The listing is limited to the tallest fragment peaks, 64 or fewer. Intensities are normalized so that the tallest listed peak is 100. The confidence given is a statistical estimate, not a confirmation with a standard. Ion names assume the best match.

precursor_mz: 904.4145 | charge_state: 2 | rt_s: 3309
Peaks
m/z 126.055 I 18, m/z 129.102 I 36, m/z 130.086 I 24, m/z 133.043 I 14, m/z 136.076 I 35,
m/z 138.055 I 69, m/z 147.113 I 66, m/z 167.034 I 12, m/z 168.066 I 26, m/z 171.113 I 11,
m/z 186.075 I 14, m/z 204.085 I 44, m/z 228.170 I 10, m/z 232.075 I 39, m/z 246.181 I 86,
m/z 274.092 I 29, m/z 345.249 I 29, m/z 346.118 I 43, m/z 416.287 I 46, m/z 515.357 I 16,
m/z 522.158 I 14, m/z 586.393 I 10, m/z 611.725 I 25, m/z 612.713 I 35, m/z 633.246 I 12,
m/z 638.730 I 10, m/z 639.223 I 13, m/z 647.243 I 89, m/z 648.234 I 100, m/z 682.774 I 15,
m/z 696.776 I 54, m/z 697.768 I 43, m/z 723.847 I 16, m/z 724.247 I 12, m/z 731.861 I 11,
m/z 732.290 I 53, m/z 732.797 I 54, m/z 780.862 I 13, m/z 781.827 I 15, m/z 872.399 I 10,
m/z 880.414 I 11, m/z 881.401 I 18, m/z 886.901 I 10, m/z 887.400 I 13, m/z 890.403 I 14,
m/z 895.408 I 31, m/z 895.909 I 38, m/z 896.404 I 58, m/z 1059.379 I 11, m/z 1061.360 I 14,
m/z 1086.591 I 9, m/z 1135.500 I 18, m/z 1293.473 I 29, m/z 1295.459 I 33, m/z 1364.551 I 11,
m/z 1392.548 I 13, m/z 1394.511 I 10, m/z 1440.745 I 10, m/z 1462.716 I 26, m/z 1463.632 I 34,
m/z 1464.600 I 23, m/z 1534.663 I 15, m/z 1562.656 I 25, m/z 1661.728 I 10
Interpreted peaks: 129.10 (y1-H2O+), 130.09 (y1-NH3+), 133.04 (a1+), 136.08 (imm(Y)), 147.11 (y1+), 228.17 (y2-H2O+), 232.08 (b2+), 246.18 (y2+), 345.25 (y3+), 346.12 (b3+), 416.29 (y4+), 515.36 (y5+), 586.39 (y6+), 731.86 (y14++), 895.41 (p-H2O++), 895.91 (p-NH3++), 896.40 (p-NH3++ M+1), 1059.38 (b10+), 1086.59 (y10+), 1293.47 (b12+), 1364.55 (a13+), 1392.55 (b13+), 1462.72 (y14+), 1534.66 (a15+), 1562.66 (b15+), 1661.73 (b16+)
Likeliest peptide: C(cam)ANPGEASSYYAVAVVK and a sodium ion in place of a proton (+21.982 Da), position not fixed by the fragments
Est. probability: 90%
Protein match: Serotransferrin (C3TVB1)
Species: Dicentrarchus labrax

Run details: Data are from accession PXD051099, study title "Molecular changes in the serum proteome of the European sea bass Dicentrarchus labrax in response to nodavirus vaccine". Taxonomy: Dicentrarchus labrax. Sample details: material: blood serum. Cleaved with trypsin. Instrument: Orbitrap Exploris 480.